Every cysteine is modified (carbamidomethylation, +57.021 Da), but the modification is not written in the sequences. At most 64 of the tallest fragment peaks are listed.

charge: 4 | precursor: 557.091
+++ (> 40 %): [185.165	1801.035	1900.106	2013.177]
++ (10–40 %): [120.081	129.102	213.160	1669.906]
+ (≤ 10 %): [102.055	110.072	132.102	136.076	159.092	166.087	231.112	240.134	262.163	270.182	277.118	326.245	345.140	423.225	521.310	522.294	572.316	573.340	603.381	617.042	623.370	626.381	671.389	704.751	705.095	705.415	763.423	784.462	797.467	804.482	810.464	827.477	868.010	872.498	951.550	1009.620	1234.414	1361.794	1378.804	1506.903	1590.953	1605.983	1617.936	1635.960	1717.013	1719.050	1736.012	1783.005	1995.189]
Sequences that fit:
1. IVLVGGSTRIPKIQQLVKEF | secure, 99%
Mods: none; Molecular formula: C103H177N27O27; Species: Mus musculus; Precursor neutral mass: 2224.335 Da
Assigned peaks: y16 1801.035; y18 2013.177; a2 185.165; y17 1900.106; b2 213.160; imm F 120.081; y2-H2O 277.118; y3 423.225; y16-H2O 1783.005; y1 166.087; b15 1590.953; b3 326.245; y18-H2O 1995.189; y6 763.423; y15++ 872.498; y4 522.294; y19+++ 704.751; b7 626.381; imm E 102.055; int. LVG 270.182

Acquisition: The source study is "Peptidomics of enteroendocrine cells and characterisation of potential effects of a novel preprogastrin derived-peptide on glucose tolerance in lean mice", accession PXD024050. This one is from Mus musculus. No protease was added before measurement. The experiment used Q Exactive as its mass spectrometer.